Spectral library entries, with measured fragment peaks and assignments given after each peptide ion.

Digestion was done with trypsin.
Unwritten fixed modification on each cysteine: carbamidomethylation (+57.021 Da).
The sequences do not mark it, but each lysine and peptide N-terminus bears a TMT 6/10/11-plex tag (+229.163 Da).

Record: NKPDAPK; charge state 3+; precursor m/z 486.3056
{230.17, 100} whole tag
{651.90, 30}
{650.89, 27}
{650.39, 22}
{756.44, 21} y5
{544.36, 20} y3
{457.27, 19} b4 2+
{188.16, 13}
{175.16, 11}
{473.33, 11} y2
{316.21, 9} a1
{186.15, 8}
{614.37, 7}
{1148.67, 7}
{376.27, 6} y1
{344.21, 6} b1
{649.89, 6}
{173.15, 6}
{317.21, 6}
{557.35, 5} y6 2+
{158.13, 5}
{913.55, 5} b4
{337.24, 5}
{213.09, 5}
{1144.66, 4}
{220.15, 4}
{642.88, 4}
{1142.66, 4}
{659.39, 4} y4
{157.13, 4}
{330.27, 4}
{229.17, 4}
{492.79, 4} b5 2+
{219.15, 4}
{299.19, 4}
{759.43, 4}
{284.12, 4} internal PDA
{361.24, 3}
{421.29, 3}
{673.47, 3} a2
{641.39, 3} y4-H2O
{155.13, 3}
{642.38, 3}
{480.63, 3} precursor-NH3 3+
{755.42, 3}
{244.16, 3}
{547.35, 3}
{221.16, 3}
{351.24, 2} b2 2+
{237.17, 2} y2 2+
{828.46, 2}
{472.31, 2}
{222.16, 2}
{319.21, 2}
{546.35, 2}
{685.38, 2}
{685.44, 2}
{517.34, 2}
{550.33, 2}
{641.88, 2}
{273.21, 2}
{601.33, 2}
{248.18, 2}
{313.24, 2}
ID confidence: 99%

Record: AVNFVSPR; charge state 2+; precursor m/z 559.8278
{120.08, 100} immonium F
{661.38, 70} b4
{964.53, 64}
{175.12, 56} y1
{963.53, 56}
{158.09, 47} y1-NH3
{961.52, 47}
{514.31, 44} b3
{847.48, 40} b6
{255.14, 35} y2-NH3
{760.45, 33} b5
{230.17, 33} whole tag
{140.08, 28}
{818.45, 27} y7
{960.53, 22}
{719.38, 19} y6
{544.82, 19}
{889.49, 17}
{186.15, 17}
{633.38, 15} a4
{732.46, 14} a5
{146.09, 13}
{301.21, 13} b1
{115.09, 13}
{214.12, 10} internal VN
{116.07, 10}
{702.36, 9} y6-NH3
{157.10, 9}
{273.21, 9} a1
{212.14, 9}
{173.15, 9}
{112.09, 8}
{946.51, 8}
{185.09, 8}
{144.08, 8}
{147.09, 8}
{605.33, 8} y5
{153.10, 7}
{342.17, 7} y3-NH3
{400.28, 7} b2
{817.48, 7}
{196.12, 7}
{201.10, 6}
{175.16, 6}
{361.18, 6} internal VNF
{551.81, 6}
{961.57, 5}
{156.12, 5}
{964.51, 5}
{159.11, 5} internal VS-CO
{132.07, 5}
{829.49, 5} b6-H2O
{169.10, 5} internal VS-H2O
{272.17, 4} y2
{197.09, 4}
{343.25, 4}
{606.35, 4}
{215.11, 4}
{187.11, 4} internal VS
{245.16, 4}
{143.08, 4}
{115.09, 4}
{944.53, 4} b7
{271.16, 4}
ID confidence: 99%

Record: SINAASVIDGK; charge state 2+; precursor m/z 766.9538
{230.17, 100} whole tag
{433.30, 87} y2
{773.43, 40} b6
{1100.61, 40} b9
{758.45, 36} precursor-NH3 2+
{1375.78, 33}
{686.40, 32} b5
{615.36, 32} b4
{661.40, 31} y4
{544.33, 28} b3
{918.54, 27} y7
{847.51, 26} y6
{1103.62, 25} y9
{548.32, 25} y3
{317.20, 23} b1
{760.47, 23} y5
{872.50, 23} b7
{587.37, 22} a4
{985.59, 20} b8
{289.21, 20} a1
{175.15, 18}
{188.16, 16}
{376.28, 15} y1
{757.96, 14} precursor-H2O 2+
{1377.78, 13}
{717.91, 12}
{920.56, 9}
{101.10, 9}
{745.46, 8}
{168.12, 7}
{186.15, 7}
{690.40, 7}
{745.44, 7} a6
{447.31, 6}
{710.35, 6}
{158.13, 6}
{990.58, 6}
{991.59, 6}
{846.50, 6}
{735.92, 6}
{144.08, 5}
{430.29, 5} b2
{402.29, 5} a2
{445.16, 5}
{230.29, 5}
{770.75, 5}
{143.04, 5}
{745.41, 5}
{155.13, 5}
{173.15, 5}
{662.42, 5}
{687.89, 5}
{854.50, 5} b7-H2O
{946.50, 5}
{132.04, 5}
{989.59, 5} y8
{157.13, 5}
{113.07, 5}
{830.51, 5}
{1158.64, 5}
{744.39, 5}
{533.30, 5}
{727.87, 5}
{158.10, 5}
ID confidence: 99%